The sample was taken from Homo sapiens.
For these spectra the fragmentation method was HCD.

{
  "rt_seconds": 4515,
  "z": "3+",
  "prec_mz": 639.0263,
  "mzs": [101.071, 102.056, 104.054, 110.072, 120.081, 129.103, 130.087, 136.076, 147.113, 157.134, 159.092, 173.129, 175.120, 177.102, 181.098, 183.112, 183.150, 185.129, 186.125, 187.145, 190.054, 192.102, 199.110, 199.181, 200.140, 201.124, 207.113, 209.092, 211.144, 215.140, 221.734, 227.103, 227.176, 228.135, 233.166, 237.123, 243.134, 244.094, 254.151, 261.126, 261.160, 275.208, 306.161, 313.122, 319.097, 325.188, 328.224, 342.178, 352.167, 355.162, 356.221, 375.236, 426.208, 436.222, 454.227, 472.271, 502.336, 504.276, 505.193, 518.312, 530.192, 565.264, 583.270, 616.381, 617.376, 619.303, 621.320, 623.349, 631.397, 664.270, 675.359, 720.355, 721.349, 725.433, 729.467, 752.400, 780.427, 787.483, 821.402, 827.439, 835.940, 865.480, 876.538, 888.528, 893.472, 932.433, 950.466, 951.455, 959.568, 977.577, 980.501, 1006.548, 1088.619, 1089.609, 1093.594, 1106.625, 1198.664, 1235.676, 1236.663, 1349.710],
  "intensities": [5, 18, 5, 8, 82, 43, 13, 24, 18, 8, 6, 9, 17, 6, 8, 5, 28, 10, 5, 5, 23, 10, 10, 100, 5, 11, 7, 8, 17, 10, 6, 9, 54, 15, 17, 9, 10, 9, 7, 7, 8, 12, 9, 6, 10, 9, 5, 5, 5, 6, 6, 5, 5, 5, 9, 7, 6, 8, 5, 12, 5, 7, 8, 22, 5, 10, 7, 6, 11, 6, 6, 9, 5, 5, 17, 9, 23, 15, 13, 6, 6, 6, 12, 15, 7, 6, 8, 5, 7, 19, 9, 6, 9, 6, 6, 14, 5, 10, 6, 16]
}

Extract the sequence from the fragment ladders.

Precursor (3+) at m/z 639.0263: neutral mass 1914.057 Da.

We read the y series from the C-terminus, starting from water plus a proton (19.018):
y1 147.113: +128.095 = K
y2 275.208: +128.095 = K
y4 502.336: +227.128 = a mass that would fit A + R, or L/I + N, or Q + V
y5 616.381: +114.045 = N
y6 729.467: +113.086 = L/I
y7 876.538: +147.071 = F
y8 977.577: +101.039 = T
y9 1106.625: +129.048 = E
y10 1235.676: +129.051 = E
y11 1349.710: +114.034 = N
Last y ion to whole peptide (MH+): 565.35 = an unassigned stretch

The b ions, taken from the N-terminus, build up from a proton (1.007):
b2 227.176: +226.169 = a mass that would fit L/I + L/I
b3 356.221: +129.045 = E

Across the two ladders, b 356.221 to the complement of y 1349.710: 210.14 = a mass that would fit L/I + P

Putting the steps together: <226.169>E<210.14>NEETFLN<227.128>KK. This is not a full sequence. Read L as L or I.

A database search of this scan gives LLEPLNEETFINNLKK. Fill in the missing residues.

The gap of 226.169 is LL, calculated 226.168.
The gap of 210.14 is PL, calculated 210.137.
The gap of 227.128 is NL, calculated 227.127.
Its calculated mass is 1914.046 Da, and the precursor gives 1914.057.

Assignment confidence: high, 99%
Peak identities: 147.113 is y1, 275.208 is y2, 502.336 is y4, 616.381 is y5, 729.467 is y6, 876.538 is y7, 977.577 is y8, 1106.625 is y9, 1235.676 is y10, 1349.710 is y11, 675.359 is y11++, 780.427 is y13++, 227.176 is b2, 356.221 is b3, 129.103 is y1-H2O, 130.087 is y1-NH3, 959.568 is y8-H2O, 1088.619 is y9-H2O, 1089.609 is y9-NH3, 835.940 is y14-H2O++, 199.181 is a2, 328.224 is a3, 325.188 is internal-PLN, 342.178 is internal-INN, 583.270 is internal-PLNEE, 102.056 is Imm-E, 120.081 is Imm-F